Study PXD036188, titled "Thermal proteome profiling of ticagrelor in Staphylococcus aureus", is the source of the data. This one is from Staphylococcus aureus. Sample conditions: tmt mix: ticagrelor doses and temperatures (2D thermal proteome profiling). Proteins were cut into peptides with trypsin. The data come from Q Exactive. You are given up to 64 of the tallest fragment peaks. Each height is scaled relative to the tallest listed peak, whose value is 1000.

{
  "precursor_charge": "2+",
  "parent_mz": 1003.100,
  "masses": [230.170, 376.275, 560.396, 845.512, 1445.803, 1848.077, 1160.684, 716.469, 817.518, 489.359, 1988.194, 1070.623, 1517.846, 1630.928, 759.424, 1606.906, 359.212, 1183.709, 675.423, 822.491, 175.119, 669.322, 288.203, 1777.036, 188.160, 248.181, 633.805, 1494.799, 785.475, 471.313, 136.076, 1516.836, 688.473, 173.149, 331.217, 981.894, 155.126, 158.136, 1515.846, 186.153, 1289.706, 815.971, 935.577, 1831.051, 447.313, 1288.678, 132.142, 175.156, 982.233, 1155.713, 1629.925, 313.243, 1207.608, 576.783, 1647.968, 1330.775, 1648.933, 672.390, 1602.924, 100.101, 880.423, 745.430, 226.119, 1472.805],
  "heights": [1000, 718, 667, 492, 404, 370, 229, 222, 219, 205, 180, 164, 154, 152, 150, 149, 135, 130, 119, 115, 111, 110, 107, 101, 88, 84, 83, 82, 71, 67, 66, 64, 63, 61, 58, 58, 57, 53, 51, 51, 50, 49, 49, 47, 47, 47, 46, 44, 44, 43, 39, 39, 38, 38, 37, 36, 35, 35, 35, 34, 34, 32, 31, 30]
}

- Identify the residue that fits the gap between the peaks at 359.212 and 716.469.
  Here the gap is 357.257, a match for lysine (K) with a TMT 6/10/11-plex tag with its residue mass of 357.258.

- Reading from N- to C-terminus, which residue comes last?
  Lysine, symbol K.

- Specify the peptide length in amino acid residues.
  11 residues long.

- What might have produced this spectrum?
  1. [TMT6plex]-EK[TMT6plex]EPQIFDAIK[TMT6plex] [very strong]

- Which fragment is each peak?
  226.119 internal-PQ
230.170 cleaved tag
331.217 a1
359.212 b1
376.275 y1
489.359 y2
560.396 y3
675.423 y4
688.473 a2
716.469 b2
817.518 a3
822.491 y5
845.512 b3
935.577 y6
1070.623 b5
1155.713 a6
1160.684 y8
1183.709 b6
1330.775 b7
1445.803 b8
1516.836 b9
1629.925 b10

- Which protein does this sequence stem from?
  Phosphoenolpyruvate carboxykinase (ATP) (pckA, P0C1S4), residues 283 to 293; number of other genes with the same peptide: 1.

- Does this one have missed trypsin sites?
  Missed cleavages: 1; C-terminal to K2.

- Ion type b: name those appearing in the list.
  b1, b2, b3, b5, b6, b7, b8, b9 and b10.